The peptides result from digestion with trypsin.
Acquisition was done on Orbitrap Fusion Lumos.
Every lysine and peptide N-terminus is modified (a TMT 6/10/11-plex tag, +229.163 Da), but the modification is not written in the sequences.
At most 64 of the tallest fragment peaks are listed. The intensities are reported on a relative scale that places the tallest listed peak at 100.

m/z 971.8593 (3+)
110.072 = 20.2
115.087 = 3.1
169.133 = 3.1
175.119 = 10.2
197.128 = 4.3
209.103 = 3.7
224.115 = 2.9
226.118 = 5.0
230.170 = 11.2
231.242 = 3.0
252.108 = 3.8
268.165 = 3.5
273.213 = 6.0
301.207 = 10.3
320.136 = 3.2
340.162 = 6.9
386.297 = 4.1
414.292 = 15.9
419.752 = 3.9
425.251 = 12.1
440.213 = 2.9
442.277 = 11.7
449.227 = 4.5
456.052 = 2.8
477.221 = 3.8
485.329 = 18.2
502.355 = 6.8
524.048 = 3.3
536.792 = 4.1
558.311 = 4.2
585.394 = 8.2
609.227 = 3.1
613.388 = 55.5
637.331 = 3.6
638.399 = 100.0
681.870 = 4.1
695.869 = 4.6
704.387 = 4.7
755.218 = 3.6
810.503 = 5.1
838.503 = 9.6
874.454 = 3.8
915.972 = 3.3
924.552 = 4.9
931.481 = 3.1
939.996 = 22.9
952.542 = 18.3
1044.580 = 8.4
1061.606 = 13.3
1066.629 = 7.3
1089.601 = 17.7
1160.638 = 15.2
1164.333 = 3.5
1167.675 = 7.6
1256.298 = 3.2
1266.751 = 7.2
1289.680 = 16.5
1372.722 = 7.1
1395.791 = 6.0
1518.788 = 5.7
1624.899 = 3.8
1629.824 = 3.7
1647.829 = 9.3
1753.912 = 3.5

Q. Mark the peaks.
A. 175.119 (y(1)); 442.277 (y(4)); 638.399 (y(6)); 1066.629 (y(10)); 1167.675 (y(11)); 1266.751 (y(12)); 1395.791 (y(13)); 1624.899 (y(15)); 301.207 (b(1)); 414.292 (b(2)); 485.329 (b(3)); 613.388 (b(4)); 838.503 (b(6)); 952.542 (b(7)); 1089.601 (b(8)); 1160.638 (b(9)); 1289.680 (b(10)); 695.869 (b(11)(2+)); 1518.788 (b(12)); 1647.829 (b(13)); 425.251 (y(4)-17); 536.792 (b(8)-17(2+)); 1372.722 (b(11)-18); 1629.824 (b(13)-18); 915.972 (b(15)-17(2+)); 273.213 (a(1)); 386.297 (a(2)); 585.394 (a(4)); 810.503 (a(6)); 924.552 (a(7)); 1061.606 (a(8)); 169.133 (int(PV-28)); 197.128 (int(PV)); 209.103 (int(HA)); 224.115 (int(NH-28)); 226.118 (int(QP)); 252.108 (int(NH)); 268.165 (int(PVA)); 340.162 (int(PQN)); 477.221 (int(PQNH)); 110.072 (imm. H); 230.170 (intact tag)

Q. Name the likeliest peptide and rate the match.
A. AIAQPQNHAETQEVTLSLDPVPVAR
How sure: firm

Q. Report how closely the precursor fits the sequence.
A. Calc. m/z 971.8592, error +0.1 ppm.

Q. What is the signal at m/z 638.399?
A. The signal at m/z 638.399 corresponds to y(6), namely the last 6 residues (PVPVAR), charge 1+.